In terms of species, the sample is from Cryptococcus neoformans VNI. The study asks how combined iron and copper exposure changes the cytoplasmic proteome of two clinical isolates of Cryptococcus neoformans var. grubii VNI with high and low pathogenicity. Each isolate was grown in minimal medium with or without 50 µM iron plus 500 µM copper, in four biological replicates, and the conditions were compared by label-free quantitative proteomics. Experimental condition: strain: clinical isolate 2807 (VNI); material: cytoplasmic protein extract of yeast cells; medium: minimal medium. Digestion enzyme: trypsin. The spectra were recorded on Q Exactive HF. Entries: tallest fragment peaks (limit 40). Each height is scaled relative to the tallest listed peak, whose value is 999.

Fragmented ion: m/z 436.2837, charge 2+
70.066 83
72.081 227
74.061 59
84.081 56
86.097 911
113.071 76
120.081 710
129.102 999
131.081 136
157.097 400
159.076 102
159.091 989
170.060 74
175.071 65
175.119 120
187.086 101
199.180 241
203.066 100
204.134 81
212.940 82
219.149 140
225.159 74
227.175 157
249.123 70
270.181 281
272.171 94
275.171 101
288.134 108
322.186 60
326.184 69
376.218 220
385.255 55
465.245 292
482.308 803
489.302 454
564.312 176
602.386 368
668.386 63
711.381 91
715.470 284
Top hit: GVLLLTAGK - near certain, 99%
Mods: none
Formula: C40H74N10O11
Error: -1.2 ppm
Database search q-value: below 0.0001
Protein match: acetylornithine transaminase (CNAG_00622, J9VM27)
Species: Cryptococcus neoformans
Precursor neutral mass: 870.553 Da
Identified fragments: 204.134 [y2]; 275.171 [y3]; 376.218 [y4]; 489.302 [y5]; 602.386 [y6]; 715.470 [y7]; 157.097 [b2]; 270.181 [b3]; 129.102 [a2]; 199.180 [int LL-CO]; 227.175 [int LL]; 72.081 [immonium V]; 74.061 [immonium T]; 84.081 [immonium K-NH3]; 86.097 [immonium L/I]